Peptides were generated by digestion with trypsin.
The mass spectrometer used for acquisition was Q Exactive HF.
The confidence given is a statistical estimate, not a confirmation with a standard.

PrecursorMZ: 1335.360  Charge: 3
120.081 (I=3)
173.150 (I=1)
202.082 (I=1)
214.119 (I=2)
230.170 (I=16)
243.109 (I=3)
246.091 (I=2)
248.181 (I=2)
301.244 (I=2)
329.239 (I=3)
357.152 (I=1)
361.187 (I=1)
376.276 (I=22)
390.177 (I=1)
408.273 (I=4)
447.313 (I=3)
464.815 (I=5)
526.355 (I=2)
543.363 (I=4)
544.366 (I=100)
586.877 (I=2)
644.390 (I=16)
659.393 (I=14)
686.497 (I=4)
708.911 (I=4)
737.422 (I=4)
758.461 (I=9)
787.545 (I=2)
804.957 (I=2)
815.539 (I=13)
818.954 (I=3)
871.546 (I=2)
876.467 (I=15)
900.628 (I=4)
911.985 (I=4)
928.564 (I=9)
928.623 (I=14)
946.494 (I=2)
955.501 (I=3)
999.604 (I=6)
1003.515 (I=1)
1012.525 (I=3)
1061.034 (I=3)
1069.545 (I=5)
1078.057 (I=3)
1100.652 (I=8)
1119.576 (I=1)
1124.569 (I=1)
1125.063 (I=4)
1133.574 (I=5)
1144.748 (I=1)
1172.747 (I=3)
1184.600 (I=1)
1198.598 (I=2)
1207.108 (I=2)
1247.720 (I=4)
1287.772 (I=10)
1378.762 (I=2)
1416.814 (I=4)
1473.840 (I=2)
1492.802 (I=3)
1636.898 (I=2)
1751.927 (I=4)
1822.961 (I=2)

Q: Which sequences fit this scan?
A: (+229.16)-VK(+229.16)ELPFDEGYDASNNQFVNMFTAGIVDPAK(+229.16) - 99%

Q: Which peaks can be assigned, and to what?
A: y(3) at 544.366, y(1) at 376.276, cleaved tag at 230.170, b(7)^2 at 644.390, b(11)^2 at 876.467, b(4) at 928.623, y(4) at 659.393, b(3) at 815.539, b(7) at 1287.772, y(5) at 758.461, y(7) at 928.564, y(9) at 1100.652, y(8) at 999.604, b(16)^2 at 1133.574, b(15)^2 at 1069.545, b(4)^2 at 464.815, b(9)^2 at 737.422, b(11) at 1751.927, b(8)^2 at 708.911, b(2) at 686.497, b(12)^2 at 911.985, a(4) at 900.628, b(16)-17^2 at 1125.063, y(10) at 1247.720, b(3)^2 at 408.273, b(8) at 1416.814, y(2) at 447.313, b(14)^2 at 1012.525, b(13)^2 at 955.501, b(1) at 329.239, y(12) at 1492.802, immonium F at 120.081, internal NQ at 243.109, b(15)-17^2 at 1061.034, b(6) at 1172.747, b(10)^2 at 818.954, y(6) at 871.546, a(3) at 787.545, a(1) at 301.244, b(10) at 1636.898, b(13)-18^2 at 946.494, b(17)^2 at 1207.108, y(3)-18 at 526.355, y(11) at 1378.762, b(12) at 1822.961, b(17)-17^2 at 1198.598, b(9) at 1473.840, b(6)^2 at 586.877, internal NM at 246.091, internal VN at 214.119, internal NQF at 390.177, internal FVN at 361.187, y(20)^2 at 1184.600, a(6) at 1144.748, internal NNQ at 357.152, b(14)-18^2 at 1003.515, b(16)-18^2 at 1124.569, internal SN at 202.082

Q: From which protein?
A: Chaperonin GroEL (groEL, P22879), residues 469 to 498.

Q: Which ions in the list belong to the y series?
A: y1, y2, y3, y4, y5, y6, y7, y8, y9, y10, y11, y12 and y20.

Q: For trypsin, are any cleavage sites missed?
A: 1: after K2.